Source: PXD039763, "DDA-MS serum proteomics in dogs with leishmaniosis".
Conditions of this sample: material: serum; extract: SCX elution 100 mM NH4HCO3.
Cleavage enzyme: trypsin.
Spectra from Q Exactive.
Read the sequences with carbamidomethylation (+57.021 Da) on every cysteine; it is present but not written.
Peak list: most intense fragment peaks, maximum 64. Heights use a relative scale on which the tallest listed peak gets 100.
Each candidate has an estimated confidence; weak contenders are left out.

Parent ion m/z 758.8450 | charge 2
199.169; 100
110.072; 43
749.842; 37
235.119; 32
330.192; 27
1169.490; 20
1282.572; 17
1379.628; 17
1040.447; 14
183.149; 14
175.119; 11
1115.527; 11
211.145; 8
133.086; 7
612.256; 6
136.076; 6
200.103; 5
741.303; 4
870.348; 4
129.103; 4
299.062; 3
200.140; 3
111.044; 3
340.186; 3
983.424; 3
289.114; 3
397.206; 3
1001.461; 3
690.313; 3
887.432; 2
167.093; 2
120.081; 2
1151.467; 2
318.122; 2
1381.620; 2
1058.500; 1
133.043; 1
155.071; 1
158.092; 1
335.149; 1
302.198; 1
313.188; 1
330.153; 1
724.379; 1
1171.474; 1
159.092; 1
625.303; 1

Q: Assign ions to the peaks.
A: 110.072 Imm-H | 133.043 Imm-C(cam) | 136.076 Imm-Y | 158.092 y1-NH3 | 175.119 y1 | 183.149 internal PL-CO | 211.145 internal PL | 235.119 b2 | 318.122 y2-NH3 | 330.192 b3-H2O | 335.149 y2 | 340.186 internal PLE | 397.206 internal PLEG | 612.256 y4 | 690.313 y11++ | 741.303 y5 | 749.842 prec-H2O++ | 870.348 y6 | 887.432 b8-H2O | 983.424 y7 | 1001.461 b9-H2O | 1040.447 y8 | 1169.490 y9 | 1282.572 y10 | 1379.628 y11

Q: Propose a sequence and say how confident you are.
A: HPLEGLEENYCR
Conf.: 99%

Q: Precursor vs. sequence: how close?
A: The calculated m/z equals 758.8461; accordingly, the error equals -1.4 ppm.